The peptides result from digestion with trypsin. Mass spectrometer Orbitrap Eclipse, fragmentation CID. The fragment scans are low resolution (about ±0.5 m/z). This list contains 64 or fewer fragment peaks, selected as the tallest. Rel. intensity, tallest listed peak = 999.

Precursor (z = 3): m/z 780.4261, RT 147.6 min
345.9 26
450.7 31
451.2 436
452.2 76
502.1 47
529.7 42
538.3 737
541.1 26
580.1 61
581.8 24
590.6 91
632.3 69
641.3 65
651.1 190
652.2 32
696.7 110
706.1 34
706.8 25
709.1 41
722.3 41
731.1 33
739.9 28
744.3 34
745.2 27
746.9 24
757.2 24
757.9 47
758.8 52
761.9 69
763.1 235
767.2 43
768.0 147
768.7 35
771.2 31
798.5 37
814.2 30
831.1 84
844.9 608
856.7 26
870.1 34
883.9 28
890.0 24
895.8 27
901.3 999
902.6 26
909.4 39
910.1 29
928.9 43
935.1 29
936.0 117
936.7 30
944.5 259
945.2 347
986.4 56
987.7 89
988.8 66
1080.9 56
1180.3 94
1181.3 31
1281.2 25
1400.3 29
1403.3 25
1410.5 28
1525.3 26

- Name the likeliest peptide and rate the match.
  (tmtpro)-TLIDNGYVTEDYISK(tmtpro) (99%)

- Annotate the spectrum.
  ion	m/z
y1 +K(tmtpro)	451.2
y2 +S	538.3
y6 2+	529.7
y10 2+	739.9
b3 +(tmtpro)-TLI	632.3
b8 2+	590.6
b9 2+ +T	641.3
b10 +E	1410.5
b11 2+ +D	763.1
b12 2+ +Y	844.9
b13 2+ +I	901.3
b14 2+ +S	945.2
b8-H2O 2+	581.8
b10-H2O 2+	696.7
b14-H2O 2+	936.0
y1 iso1	452.2

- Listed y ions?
  y1, y2, y6 and y10.

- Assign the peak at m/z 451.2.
  m/z 451.2 is y1: the last residue (K), charge 1+.

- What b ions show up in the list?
  b3, b8, b9, b10, b11, b12, b13 and b14.